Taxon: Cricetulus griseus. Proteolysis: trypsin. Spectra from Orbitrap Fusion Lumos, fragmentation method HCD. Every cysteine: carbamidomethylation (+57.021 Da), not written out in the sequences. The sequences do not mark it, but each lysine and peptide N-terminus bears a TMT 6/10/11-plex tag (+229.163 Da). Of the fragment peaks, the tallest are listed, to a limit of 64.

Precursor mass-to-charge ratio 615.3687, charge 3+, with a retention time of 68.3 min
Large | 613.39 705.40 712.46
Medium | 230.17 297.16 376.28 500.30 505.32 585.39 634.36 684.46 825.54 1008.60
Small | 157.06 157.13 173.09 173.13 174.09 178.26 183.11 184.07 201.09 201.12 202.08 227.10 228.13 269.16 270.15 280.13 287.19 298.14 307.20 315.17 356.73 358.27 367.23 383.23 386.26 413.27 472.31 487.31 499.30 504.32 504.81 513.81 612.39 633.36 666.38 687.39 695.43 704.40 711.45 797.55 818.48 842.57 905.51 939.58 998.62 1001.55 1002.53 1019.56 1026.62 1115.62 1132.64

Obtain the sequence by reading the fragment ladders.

In neutral form, the 3+ precursor at m/z 615.3687 has a mass of 1843.084 Da.

y ions read from the C-terminal end; the starting point is water plus a proton (19.018):
y1 376.28: +357.26 = K(+229.16)
y2 505.32: +129.04 = E
y3 634.36: +129.04 = E
y4 705.40: +71.04 = A
y5 818.48: +113.08 = L/I
y6 905.51: +87.03 = S
y7 1019.56: +114.05 = N
y8 1132.64: +113.08 = L/I
Mass difference, last y ion to MH+: 711.45 = an unassigned stretch

The b ions, taken from the N-terminus, build up from a proton (1.007):
b1 287.19: +286.18 = G with the terminal +229.16
b2 386.26: +99.07 = V
b3 500.30: +114.04 = N
b4 613.39: +113.09 = L/I
b5 712.46: +99.07 = V
b6 825.54: +113.08 = L/I
b7 939.58: +114.04 = N
b8 1026.62: +87.04 = S

GVNLVLNSLAEEK, calculated mass 1843.082 Da, is the peptide that was matched. The masses do not tell L from I, so that choice is not read from the ladders.

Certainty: 99%
Interpreted peaks: 173.09 AE-CO internal; 173.13 SL-CO internal; 174.09 NS-CO internal; 183.11 SL-H2O internal; 184.07 NS-H2O internal; 201.09 AE internal; 201.12 SL internal; 202.08 NS internal; 228.13 NL internal; 230.17 whole tag; 287.19 b1; 297.16 LNS-H2O internal; 315.17 LNS internal; 358.27 a2; 376.28 y1; 386.26 b2; 472.31 a3; 487.31 y2-H2O; 500.30 b3; 505.32 y2; 585.39 a4; 613.39 b4; 634.36 y3; 684.46 a5; 687.39 y4-H2O; 695.43 b5-NH3; 705.40 y4; 712.46 b5; 797.55 a6; 818.48 y5; 825.54 b6; 905.51 y6; 939.58 b7; 998.62 a8; 1001.55 y7-H2O; 1002.53 y7-NH3; 1008.60 b8-H2O; 1019.56 y7; 1026.62 b8; 1115.62 y8-NH3; 1132.64 y8